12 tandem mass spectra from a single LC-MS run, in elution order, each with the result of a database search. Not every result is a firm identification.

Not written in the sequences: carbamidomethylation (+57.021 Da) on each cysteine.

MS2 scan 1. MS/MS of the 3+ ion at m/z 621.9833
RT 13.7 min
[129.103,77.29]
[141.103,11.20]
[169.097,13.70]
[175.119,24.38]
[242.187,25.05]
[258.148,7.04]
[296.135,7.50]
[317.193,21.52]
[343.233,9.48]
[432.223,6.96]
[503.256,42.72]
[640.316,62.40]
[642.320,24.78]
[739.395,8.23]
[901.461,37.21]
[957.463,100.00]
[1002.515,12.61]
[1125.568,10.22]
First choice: RVQEELSDPAVHADAAR
Match probability: 99%
Elemental formula: C77H126N26O28; Calculated monoisotopic mass: 1862.9235 Da; Share of listed intensity explained: 61%; Measured neutral mass: 1862.928 Da
Interpreted peaks:
[129.103,77.29] [?]
[141.103,11.20] [internal-PA-CO]
[169.097,13.70] [internal-PA]
[175.119,24.38] [y1]
[242.187,25.05] [?]
[258.148,7.04] [?]
[296.135,7.50] [?]
[317.193,21.52] [y3]
[343.233,9.48] [?]
[432.223,6.96] [y4]
[503.256,42.72] [y5]
[640.316,62.40] [y6]
[642.320,24.78] [b5]
[739.395,8.23] [?]
[901.461,37.21] [?]
[957.463,100.00] [b8]
[1002.515,12.61] [?]
[1125.568,10.22] [?]

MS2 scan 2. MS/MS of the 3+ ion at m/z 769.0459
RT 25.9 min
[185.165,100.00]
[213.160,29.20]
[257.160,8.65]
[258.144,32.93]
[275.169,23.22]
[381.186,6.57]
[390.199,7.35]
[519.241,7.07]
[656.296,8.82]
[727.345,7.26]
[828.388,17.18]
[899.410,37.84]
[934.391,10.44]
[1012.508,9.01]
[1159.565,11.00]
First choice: VISGVHAETHDFLATAHEDQK
Match probability: 99%
Elemental formula: C100H153N29O34; Calculated monoisotopic mass: 2304.1135 Da; Share of listed intensity explained: 97%; Measured neutral mass: 2304.116 Da
Interpreted peaks:
[185.165,100.00] [a2]
[213.160,29.20] [b2]
[257.160,8.65] [y2-H2O]
[258.144,32.93] [y2-NH3]
[275.169,23.22] [y2]
[381.186,6.57] [internal-SGVH]
[390.199,7.35] [y3]
[519.241,7.07] [y4]
[656.296,8.82] [y5]
[727.345,7.26] [y6]
[828.388,17.18] [y7]
[899.410,37.84] [y8]
[934.391,10.44] [?]
[1012.508,9.01] [y9]
[1159.565,11.00] [y10]

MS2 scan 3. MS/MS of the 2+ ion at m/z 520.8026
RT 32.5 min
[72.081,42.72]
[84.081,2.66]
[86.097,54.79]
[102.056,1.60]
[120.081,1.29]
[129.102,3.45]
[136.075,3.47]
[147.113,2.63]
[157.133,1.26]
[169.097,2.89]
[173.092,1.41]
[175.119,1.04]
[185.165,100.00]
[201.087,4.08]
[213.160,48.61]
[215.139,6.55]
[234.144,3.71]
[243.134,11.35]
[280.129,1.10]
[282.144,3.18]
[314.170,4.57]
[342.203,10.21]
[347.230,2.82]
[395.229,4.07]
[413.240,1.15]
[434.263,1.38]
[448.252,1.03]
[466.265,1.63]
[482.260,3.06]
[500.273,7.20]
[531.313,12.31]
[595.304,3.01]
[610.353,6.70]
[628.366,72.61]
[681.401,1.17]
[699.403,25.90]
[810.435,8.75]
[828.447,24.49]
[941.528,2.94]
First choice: VLEAPPSLSK
Match probability: 99%
Elemental formula: C47H81N11O15; Calculated monoisotopic mass: 1039.5914 Da; Share of listed intensity explained: 95%; Measured neutral mass: 1039.591 Da
Interpreted peaks:
[72.081,42.72] [Imm-V]
[84.081,2.66] [Imm-K-NH3]
[86.097,54.79] [Imm-L/I]
[102.056,1.60] [Imm-E]
[120.081,1.29] [?]
[129.102,3.45] [y1-H2O]
[136.075,3.47] [?]
[147.113,2.63] [y1]
[157.133,1.26] [?]
[169.097,2.89] [internal-AP]
[173.092,1.41] [internal-EA-CO]
[175.119,1.04] [?]
[185.165,100.00] [a2]
[201.087,4.08] [internal-EA]
[213.160,48.61] [b2]
[215.139,6.55] [internal-LE-CO]
[234.144,3.71] [y2]
[243.134,11.35] [internal-LE]
[280.129,1.10] [?]
[282.144,3.18] [internal-PPS]
[314.170,4.57] [internal-LEA]
[342.203,10.21] [b3]
[347.230,2.82] [y3]
[395.229,4.07] [b4-H2O]
[413.240,1.15] [b4]
[434.263,1.38] [y4]
[448.252,1.03] [?]
[466.265,1.63] [?]
[482.260,3.06] [internal-PPSLS]
[500.273,7.20] [?]
[531.313,12.31] [y5]
[595.304,3.01] [?]
[610.353,6.70] [y6-H2O]
[628.366,72.61] [y6]
[681.401,1.17] [?]
[699.403,25.90] [y7]
[810.435,8.75] [y8-H2O]
[828.447,24.49] [y8]
[941.528,2.94] [y9]

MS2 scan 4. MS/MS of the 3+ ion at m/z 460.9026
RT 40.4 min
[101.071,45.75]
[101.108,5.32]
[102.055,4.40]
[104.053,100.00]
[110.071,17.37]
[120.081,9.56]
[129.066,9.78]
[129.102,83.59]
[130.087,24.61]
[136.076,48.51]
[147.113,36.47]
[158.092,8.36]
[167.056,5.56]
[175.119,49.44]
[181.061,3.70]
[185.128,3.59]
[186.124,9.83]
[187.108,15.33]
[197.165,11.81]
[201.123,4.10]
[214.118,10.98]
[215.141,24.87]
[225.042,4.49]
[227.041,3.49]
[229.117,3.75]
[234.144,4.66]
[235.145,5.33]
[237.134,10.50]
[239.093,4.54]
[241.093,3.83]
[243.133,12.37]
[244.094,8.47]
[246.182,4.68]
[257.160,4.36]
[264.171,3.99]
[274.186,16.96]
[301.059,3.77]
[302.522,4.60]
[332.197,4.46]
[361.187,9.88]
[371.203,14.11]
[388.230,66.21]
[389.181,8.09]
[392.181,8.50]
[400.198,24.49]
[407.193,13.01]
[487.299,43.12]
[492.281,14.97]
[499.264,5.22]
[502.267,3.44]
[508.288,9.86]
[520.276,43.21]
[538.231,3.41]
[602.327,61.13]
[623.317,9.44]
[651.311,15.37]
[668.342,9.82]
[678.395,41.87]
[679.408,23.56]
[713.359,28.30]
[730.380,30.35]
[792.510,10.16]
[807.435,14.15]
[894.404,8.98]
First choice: KYDLMQDVNVR
Match probability: 99%
Elemental formula: C59H97N17O19S; Calculated monoisotopic mass: 1379.6867 Da; Share of listed intensity explained: 59%; Measured neutral mass: 1379.686 Da
Interpreted peaks:
[101.071,45.75] [Imm-Q]
[101.108,5.32] [a1]
[102.055,4.40] [?]
[104.053,100.00] [Imm-M]
[110.071,17.37] [?]
[120.081,9.56] [?]
[129.066,9.78] [?]
[129.102,83.59] [?]
[130.087,24.61] [?]
[136.076,48.51] [Imm-Y]
[147.113,36.47] [?]
[158.092,8.36] [y1-NH3]
[167.056,5.56] [?]
[175.119,49.44] [y1]
[181.061,3.70] [?]
[185.128,3.59] [?]
[186.124,9.83] [internal-VN-CO]
[187.108,15.33] [?]
[197.165,11.81] [?]
[201.123,4.10] [internal-DL-CO]
[214.118,10.98] [internal-VN]
[215.141,24.87] [?]
[225.042,4.49] [?]
[227.041,3.49] [?]
[229.117,3.75] [internal-DL]
[234.144,4.66] [?]
[235.145,5.33] [?]
[237.134,10.50] [?]
[239.093,4.54] [?]
[241.093,3.83] [?]
[243.133,12.37] [?]
[244.094,8.47] [internal-QD]
[246.182,4.68] [?]
[257.160,4.36] [y2-NH3]
[264.171,3.99] [a2]
[274.186,16.96] [y2]
[301.059,3.77] [?]
[302.522,4.60] [?]
[332.197,4.46] [?]
[361.187,9.88] [?]
[371.203,14.11] [y3-NH3]
[388.230,66.21] [y3]
[389.181,8.09] [b3-H2O]
[392.181,8.50] [internal-YDL]
[400.198,24.49] [?]
[407.193,13.01] [b3]
[487.299,43.12] [y4]
[492.281,14.97] [a4]
[499.264,5.22] [?]
[502.267,3.44] [b4-H2O]
[508.288,9.86] [?]
[520.276,43.21] [b4]
[538.231,3.41] [?]
[602.327,61.13] [y5]
[623.317,9.44] [?]
[651.311,15.37] [b5]
[668.342,9.82] [?]
[678.395,41.87] [?]
[679.408,23.56] [?]
[713.359,28.30] [y6-NH3]
[730.380,30.35] [y6]
[792.510,10.16] [?]
[807.435,14.15] [?]
[894.404,8.98] [b7]

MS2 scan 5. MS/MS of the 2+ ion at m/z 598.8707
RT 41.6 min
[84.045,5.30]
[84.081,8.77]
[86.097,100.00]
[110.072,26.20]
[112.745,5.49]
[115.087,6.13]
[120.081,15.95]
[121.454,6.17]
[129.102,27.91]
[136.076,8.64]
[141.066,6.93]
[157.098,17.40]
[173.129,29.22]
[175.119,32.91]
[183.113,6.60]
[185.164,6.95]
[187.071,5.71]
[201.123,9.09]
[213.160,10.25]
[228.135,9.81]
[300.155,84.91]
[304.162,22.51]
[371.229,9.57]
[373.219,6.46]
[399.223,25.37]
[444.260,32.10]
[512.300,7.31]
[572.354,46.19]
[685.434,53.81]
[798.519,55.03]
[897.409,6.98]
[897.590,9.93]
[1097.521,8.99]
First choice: ADLVLLKAPTR
Match probability: 99%
Elemental formula: C54H97N15O15; Calculated monoisotopic mass: 1195.7289 Da; Share of listed intensity explained: 69%; Measured neutral mass: 1195.727 Da
Interpreted peaks:
[84.045,5.30] [?]
[84.081,8.77] [Imm-K-NH3]
[86.097,100.00] [Imm-L/I]
[110.072,26.20] [?]
[112.745,5.49] [?]
[115.087,6.13] [?]
[120.081,15.95] [?]
[121.454,6.17] [?]
[129.102,27.91] [?]
[136.076,8.64] [?]
[141.066,6.93] [?]
[157.098,17.40] [?]
[173.129,29.22] [?]
[175.119,32.91] [y1]
[183.113,6.60] [?]
[185.164,6.95] [internal-LV-CO]
[187.071,5.71] [b2]
[201.123,9.09] [?]
[213.160,10.25] [internal-LV]
[228.135,9.81] [?]
[300.155,84.91] [b3]
[304.162,22.51] [?]
[371.229,9.57] [a4]
[373.219,6.46] [y3]
[399.223,25.37] [b4]
[444.260,32.10] [y4]
[512.300,7.31] [b5]
[572.354,46.19] [y5]
[685.434,53.81] [y6]
[798.519,55.03] [y7]
[897.409,6.98] [?]
[897.590,9.93] [y8]
[1097.521,8.99] [?]

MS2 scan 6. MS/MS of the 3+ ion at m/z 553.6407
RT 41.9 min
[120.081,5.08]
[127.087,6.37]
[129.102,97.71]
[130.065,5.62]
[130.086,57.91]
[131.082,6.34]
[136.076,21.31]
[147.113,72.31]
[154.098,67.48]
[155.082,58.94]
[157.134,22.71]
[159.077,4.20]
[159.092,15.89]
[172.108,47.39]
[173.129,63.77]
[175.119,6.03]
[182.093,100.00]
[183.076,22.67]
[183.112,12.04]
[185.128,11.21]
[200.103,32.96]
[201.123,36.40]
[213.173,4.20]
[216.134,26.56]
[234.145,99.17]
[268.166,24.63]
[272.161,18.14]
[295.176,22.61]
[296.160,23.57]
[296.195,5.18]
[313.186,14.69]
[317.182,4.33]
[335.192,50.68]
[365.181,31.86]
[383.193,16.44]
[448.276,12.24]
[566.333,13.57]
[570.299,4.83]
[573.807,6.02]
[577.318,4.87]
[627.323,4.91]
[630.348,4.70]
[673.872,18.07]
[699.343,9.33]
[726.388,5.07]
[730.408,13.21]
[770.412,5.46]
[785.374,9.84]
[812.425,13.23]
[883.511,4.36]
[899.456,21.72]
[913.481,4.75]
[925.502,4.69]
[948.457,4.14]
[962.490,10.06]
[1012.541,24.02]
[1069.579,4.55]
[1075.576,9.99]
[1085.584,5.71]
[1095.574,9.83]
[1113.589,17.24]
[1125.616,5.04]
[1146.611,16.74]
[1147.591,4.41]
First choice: QAISLAINRDEITSK
Match probability: 99%
Elemental formula: C70H123N21O25; Calculated monoisotopic mass: 1657.8999 Da; Share of listed intensity explained: 70%; Measured neutral mass: 1657.900 Da
Interpreted peaks:
[120.081,5.08] [?]
[127.087,6.37] [?]
[129.102,97.71] [y1-H2O]
[130.065,5.62] [?]
[130.086,57.91] [y1-NH3]
[131.082,6.34] [?]
[136.076,21.31] [?]
[147.113,72.31] [y1]
[154.098,67.48] [?]
[155.082,58.94] [?]
[157.134,22.71] [internal-AI-CO]
[159.077,4.20] [?]
[159.092,15.89] [y3-H2O^2]
[172.108,47.39] [a2]
[173.129,63.77] [internal-IS-CO]
[175.119,6.03] [?]
[182.093,100.00] [b2-H2O]
[183.076,22.67] [b2-NH3]
[183.112,12.04] [internal-IS-H2O]
[185.128,11.21] [internal-AI]
[200.103,32.96] [b2]
[201.123,36.40] [internal-IS]
[213.173,4.20] [?]
[216.134,26.56] [y2-H2O]
[234.145,99.17] [y2]
[268.166,24.63] [?]
[272.161,18.14] [internal-AIS]
[295.176,22.61] [b3-H2O]
[296.160,23.57] [b3-NH3]
[296.195,5.18] [?]
[313.186,14.69] [b3]
[317.182,4.33] [y3-H2O]
[335.192,50.68] [y3]
[365.181,31.86] [?]
[383.193,16.44] [b4-NH3]
[448.276,12.24] [y4]
[566.333,13.57] [b6-H2O]
[570.299,4.83] [?]
[573.807,6.02] [y10^2]
[577.318,4.87] [y5]
[627.323,4.91] [?]
[630.348,4.70] [y11^2]
[673.872,18.07] [y12^2]
[699.343,9.33] [?]
[726.388,5.07] [?]
[730.408,13.21] [y13^2]
[770.412,5.46] [?]
[785.374,9.84] [?]
[812.425,13.23] [?]
[883.511,4.36] [?]
[899.456,21.72] [?]
[913.481,4.75] [?]
[925.502,4.69] [?]
[948.457,4.14] [?]
[962.490,10.06] [y8]
[1012.541,24.02] [?]
[1069.579,4.55] [?]
[1075.576,9.99] [y9]
[1085.584,5.71] [?]
[1095.574,9.83] [?]
[1113.589,17.24] [?]
[1125.616,5.04] [?]
[1146.611,16.74] [y10]
[1147.591,4.41] [?]

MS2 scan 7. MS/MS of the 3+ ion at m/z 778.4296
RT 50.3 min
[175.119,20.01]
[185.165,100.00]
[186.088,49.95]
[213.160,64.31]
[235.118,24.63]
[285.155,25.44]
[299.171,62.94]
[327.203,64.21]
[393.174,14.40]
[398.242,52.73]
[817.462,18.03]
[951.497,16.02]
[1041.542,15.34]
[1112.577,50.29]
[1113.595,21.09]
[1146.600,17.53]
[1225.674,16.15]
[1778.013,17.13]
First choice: IVNALLYSPHLASHQTLVNSR
Match probability: 90%
Elemental formula: C104H169N31O30; Calculated monoisotopic mass: 2332.2652 Da; Share of listed intensity explained: 87%; Measured neutral mass: 2332.267 Da
Interpreted peaks:
[175.119,20.01] [y1]
[185.165,100.00] [a2]
[186.088,49.95] [internal-NA]
[213.160,64.31] [b2]
[235.118,24.63] [internal-PH]
[285.155,25.44] [internal-VNA]
[299.171,62.94] [internal-NAL]
[327.203,64.21] [b3]
[393.174,14.40] [?]
[398.242,52.73] [b4]
[817.462,18.03] [y7]
[951.497,16.02] [?]
[1041.542,15.34] [y9]
[1112.577,50.29] [y10]
[1113.595,21.09] [?]
[1146.600,17.53] [?]
[1225.674,16.15] [y11]
[1778.013,17.13] [?]

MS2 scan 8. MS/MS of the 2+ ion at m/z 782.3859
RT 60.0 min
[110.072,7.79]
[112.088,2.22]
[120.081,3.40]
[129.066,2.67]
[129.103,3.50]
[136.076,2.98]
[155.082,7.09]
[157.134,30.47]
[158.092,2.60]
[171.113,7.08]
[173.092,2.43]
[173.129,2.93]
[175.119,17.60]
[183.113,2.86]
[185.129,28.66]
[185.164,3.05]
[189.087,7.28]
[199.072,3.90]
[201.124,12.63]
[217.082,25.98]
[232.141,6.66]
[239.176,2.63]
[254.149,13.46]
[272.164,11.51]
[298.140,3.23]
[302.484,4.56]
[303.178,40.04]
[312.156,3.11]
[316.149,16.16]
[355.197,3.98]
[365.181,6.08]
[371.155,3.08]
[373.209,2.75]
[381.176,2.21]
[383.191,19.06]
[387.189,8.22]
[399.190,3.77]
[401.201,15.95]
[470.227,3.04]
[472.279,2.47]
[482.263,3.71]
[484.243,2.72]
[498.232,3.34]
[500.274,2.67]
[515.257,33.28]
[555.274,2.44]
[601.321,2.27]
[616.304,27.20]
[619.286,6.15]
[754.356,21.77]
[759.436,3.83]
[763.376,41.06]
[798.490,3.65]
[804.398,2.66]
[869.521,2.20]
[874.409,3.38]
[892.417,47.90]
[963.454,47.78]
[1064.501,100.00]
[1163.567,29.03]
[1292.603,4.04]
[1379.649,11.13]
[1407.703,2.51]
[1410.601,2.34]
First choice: ALSEVTAEFTPDAGR
Match probability: 99%
Elemental formula: C67H106N18O25; Calculated monoisotopic mass: 1562.7577 Da; Share of listed intensity explained: 85%; Measured neutral mass: 1562.757 Da
Interpreted peaks:
[110.072,7.79] [?]
[112.088,2.22] [Imm-R-NH3]
[120.081,3.40] [Imm-F]
[129.066,2.67] [internal-AG]
[129.103,3.50] [?]
[136.076,2.98] [?]
[155.082,7.09] [internal-TA-H2O]
[157.134,30.47] [a2]
[158.092,2.60] [y1-NH3]
[171.113,7.08] [?]
[173.092,2.43] [internal-TA]
[173.129,2.93] [internal-LS-CO]
[175.119,17.60] [y1]
[183.113,2.86] [internal-LS-H2O]
[185.129,28.66] [b2]
[185.164,3.05] [?]
[189.087,7.28] [internal-SE-CO]
[199.072,3.90] [internal-SE-H2O]
[201.124,12.63] [internal-LS]
[217.082,25.98] [internal-SE]
[232.141,6.66] [y2]
[239.176,2.63] [?]
[254.149,13.46] [b3-H2O]
[272.164,11.51] [b3]
[298.140,3.23] [internal-SEV-H2O]
[302.484,4.56] [?]
[303.178,40.04] [y3]
[312.156,3.11] [?]
[316.149,16.16] [internal-SEV]
[355.197,3.98] [?]
[365.181,6.08] [?]
[371.155,3.08] [?]
[373.209,2.75] [a4]
[381.176,2.21] [?]
[383.191,19.06] [b4-H2O]
[387.189,8.22] [?]
[399.190,3.77] [?]
[401.201,15.95] [b4]
[470.227,3.04] [?]
[472.279,2.47] [a5]
[482.263,3.71] [b5-H2O]
[484.243,2.72] [?]
[498.232,3.34] [y5-NH3]
[500.274,2.67] [b5]
[515.257,33.28] [y5]
[555.274,2.44] [?]
[601.321,2.27] [b6]
[616.304,27.20] [y6]
[619.286,6.15] [?]
[754.356,21.77] [?]
[759.436,3.83] [?]
[763.376,41.06] [y7]
[798.490,3.65] [?]
[804.398,2.66] [?]
[869.521,2.20] [?]
[874.409,3.38] [y8-H2O]
[892.417,47.90] [y8]
[963.454,47.78] [y9]
[1064.501,100.00] [y10]
[1163.567,29.03] [y11]
[1292.603,4.04] [y12]
[1379.649,11.13] [y13]
[1407.703,2.51] [?]
[1410.601,2.34] [?]

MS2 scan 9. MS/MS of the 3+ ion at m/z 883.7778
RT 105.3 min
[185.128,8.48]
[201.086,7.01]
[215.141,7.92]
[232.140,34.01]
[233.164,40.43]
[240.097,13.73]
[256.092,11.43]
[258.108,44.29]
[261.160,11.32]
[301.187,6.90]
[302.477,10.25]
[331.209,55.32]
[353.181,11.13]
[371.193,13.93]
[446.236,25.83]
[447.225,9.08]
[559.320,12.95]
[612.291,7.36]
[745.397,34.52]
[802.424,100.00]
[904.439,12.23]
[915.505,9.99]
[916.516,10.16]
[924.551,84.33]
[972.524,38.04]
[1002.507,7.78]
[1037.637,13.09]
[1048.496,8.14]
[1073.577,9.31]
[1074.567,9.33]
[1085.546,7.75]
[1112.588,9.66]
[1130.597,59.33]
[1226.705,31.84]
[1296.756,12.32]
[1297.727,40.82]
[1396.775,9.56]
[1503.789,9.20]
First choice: FLGEAGTEVSGVDGTVGTGLGWIDVGR
Match probability: 99%
Elemental formula: C116H181N31O40; Calculated monoisotopic mass: 2648.3082 Da; Share of listed intensity explained: 66%; Measured neutral mass: 2648.312 Da
Interpreted peaks:
[185.128,8.48] [?]
[201.086,7.01] [internal-EA]
[215.141,7.92] [?]
[232.140,34.01] [y2]
[233.164,40.43] [a2]
[240.097,13.73] [internal-GEA-H2O]
[256.092,11.43] [?]
[258.108,44.29] [internal-GEA]
[261.160,11.32] [b2]
[301.187,6.90] [?]
[302.477,10.25] [?]
[331.209,55.32] [y3]
[353.181,11.13] [?]
[371.193,13.93] [internal-LGEA]
[446.236,25.83] [y4]
[447.225,9.08] [b4]
[559.320,12.95] [y5]
[612.291,7.36] [?]
[745.397,34.52] [y6]
[802.424,100.00] [y7]
[904.439,12.23] [b9]
[915.505,9.99] [y8]
[916.516,10.16] [y8 isotope]
[924.551,84.33] [?]
[972.524,38.04] [y9]
[1002.507,7.78] [?]
[1037.637,13.09] [?]
[1048.496,8.14] [b11]
[1073.577,9.31] [y10]
[1074.567,9.33] [?]
[1085.546,7.75] [?]
[1112.588,9.66] [y11-H2O]
[1130.597,59.33] [y11]
[1226.705,31.84] [?]
[1296.756,12.32] [?]
[1297.727,40.82] [?]
[1396.775,9.56] [?]
[1503.789,9.20] [?]

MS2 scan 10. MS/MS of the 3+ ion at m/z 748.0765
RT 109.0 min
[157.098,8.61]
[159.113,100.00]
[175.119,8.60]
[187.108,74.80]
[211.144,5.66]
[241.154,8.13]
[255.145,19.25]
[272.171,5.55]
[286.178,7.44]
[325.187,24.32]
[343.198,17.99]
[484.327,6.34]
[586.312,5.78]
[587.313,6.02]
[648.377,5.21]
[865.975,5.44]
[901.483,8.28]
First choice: SVVGVAGDLFAALRGESEVLPR
Match probability: 90%
Elemental formula: C99H164N28O31; Calculated monoisotopic mass: 2241.2117 Da; Share of listed intensity explained: 88%; Measured neutral mass: 2241.208 Da
Interpreted peaks:
[157.098,8.61] [internal-VG]
[159.113,100.00] [a2]
[175.119,8.60] [y1]
[187.108,74.80] [b2]
[211.144,5.66] [internal-LP]
[241.154,8.13] [?]
[255.145,19.25] [y2-NH3]
[272.171,5.55] [y2]
[286.178,7.44] [b3]
[325.187,24.32] [b4-H2O]
[343.198,17.99] [b4]
[484.327,6.34] [y4]
[586.312,5.78] [?]
[587.313,6.02] [?]
[648.377,5.21] [?]
[865.975,5.44] [?]
[901.483,8.28] [?]

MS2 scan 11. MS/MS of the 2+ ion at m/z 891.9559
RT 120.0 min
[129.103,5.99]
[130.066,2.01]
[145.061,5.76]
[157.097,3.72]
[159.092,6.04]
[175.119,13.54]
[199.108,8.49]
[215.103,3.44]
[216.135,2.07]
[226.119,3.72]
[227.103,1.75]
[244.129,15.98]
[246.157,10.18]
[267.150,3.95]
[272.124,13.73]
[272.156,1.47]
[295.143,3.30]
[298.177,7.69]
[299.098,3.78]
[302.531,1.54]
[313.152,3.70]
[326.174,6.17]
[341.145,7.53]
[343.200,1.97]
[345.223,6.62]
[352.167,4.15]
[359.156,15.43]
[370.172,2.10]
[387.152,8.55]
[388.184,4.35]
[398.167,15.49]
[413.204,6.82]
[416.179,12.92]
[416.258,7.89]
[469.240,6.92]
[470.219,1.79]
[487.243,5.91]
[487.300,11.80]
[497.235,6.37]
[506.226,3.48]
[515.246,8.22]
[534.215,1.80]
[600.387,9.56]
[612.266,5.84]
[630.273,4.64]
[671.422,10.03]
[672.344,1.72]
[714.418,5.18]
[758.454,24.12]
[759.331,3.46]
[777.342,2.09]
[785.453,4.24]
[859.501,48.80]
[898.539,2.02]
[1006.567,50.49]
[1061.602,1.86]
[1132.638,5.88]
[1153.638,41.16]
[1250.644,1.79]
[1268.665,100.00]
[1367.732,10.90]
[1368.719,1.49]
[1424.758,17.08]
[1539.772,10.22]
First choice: SGVDGVDFFTSAIAAVAR
Match probability: 99%
Elemental formula: C79H123N21O26; Calculated monoisotopic mass: 1781.8948 Da; Share of listed intensity explained: 84%; Measured neutral mass: 1781.897 Da
Interpreted peaks:
[129.103,5.99] [internal-GV-CO]
[130.066,2.01] [?]
[145.061,5.76] [b2]
[157.097,3.72] [internal-GV]
[159.092,6.04] [?]
[175.119,13.54] [y1]
[199.108,8.49] [?]
[215.103,3.44] [internal-VD]
[216.135,2.07] [a3]
[226.119,3.72] [b3-H2O]
[227.103,1.75] [?]
[244.129,15.98] [b3]
[246.157,10.18] [y2]
[267.150,3.95] [internal-FF-CO]
[272.124,13.73] [internal-GVD]
[272.156,1.47] [?]
[295.143,3.30] [internal-FF]
[298.177,7.69] [?]
[299.098,3.78] [?]
[302.531,1.54] [?]
[313.152,3.70] [?]
[326.174,6.17] [?]
[341.145,7.53] [b4-H2O]
[343.200,1.97] [internal-SAIA]
[345.223,6.62] [y3]
[352.167,4.15] [?]
[359.156,15.43] [b4]
[370.172,2.10] [?]
[387.152,8.55] [internal-DGVD]
[388.184,4.35] [a5]
[398.167,15.49] [b5-H2O]
[413.204,6.82] [?]
[416.179,12.92] [b5]
[416.258,7.89] [y4]
[469.240,6.92] [?]
[470.219,1.79] [?]
[487.243,5.91] [?]
[487.300,11.80] [y5]
[497.235,6.37] [b6-H2O]
[506.226,3.48] [?]
[515.246,8.22] [b6]
[534.215,1.80] [?]
[600.387,9.56] [y6]
[612.266,5.84] [b7-H2O]
[630.273,4.64] [b7]
[671.422,10.03] [y7]
[672.344,1.72] [?]
[714.418,5.18] [?]
[758.454,24.12] [y8]
[759.331,3.46] [b8-H2O]
[777.342,2.09] [b8]
[785.453,4.24] [?]
[859.501,48.80] [y9]
[898.539,2.02] [?]
[1006.567,50.49] [y10]
[1061.602,1.86] [?]
[1132.638,5.88] [?]
[1153.638,41.16] [y11]
[1250.644,1.79] [y12-H2O]
[1268.665,100.00] [y12]
[1367.732,10.90] [y13]
[1368.719,1.49] [?]
[1424.758,17.08] [y14]
[1539.772,10.22] [y15]

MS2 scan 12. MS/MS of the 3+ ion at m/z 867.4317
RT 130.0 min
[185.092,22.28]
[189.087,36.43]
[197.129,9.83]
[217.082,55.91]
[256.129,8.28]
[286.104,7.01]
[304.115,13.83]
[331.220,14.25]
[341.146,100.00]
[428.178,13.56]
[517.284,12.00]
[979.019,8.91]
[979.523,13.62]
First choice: SESPAGDPVLILDDVFAELDADRR
Match probability: 60%
Measured neutral mass: 2599.273 Da
Interpreted peaks:
[185.092,22.28] [internal-SP]
[189.087,36.43] [a2]
[197.129,9.83] [internal-PV]
[217.082,55.91] [b2]
[256.129,8.28] [internal-SPA]
[286.104,7.01] [b3-H2O]
[304.115,13.83] [b3]
[331.220,14.25] [y2]
[341.146,100.00] [internal-PAGD]
[428.178,13.56] [?]
[517.284,12.00] [y4]
[979.019,8.91] [y17^2]
[979.523,13.62] [y17^2 isotope]

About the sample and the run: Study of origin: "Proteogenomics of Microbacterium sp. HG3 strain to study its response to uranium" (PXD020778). Material from Microbacterium sp. was analysed. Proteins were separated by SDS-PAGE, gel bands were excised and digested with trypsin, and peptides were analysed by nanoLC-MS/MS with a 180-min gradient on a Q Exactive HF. Experimental condition: strain: HG3. Proteolysis was carried out with trypsin. Data acquired on Q Exactive HF.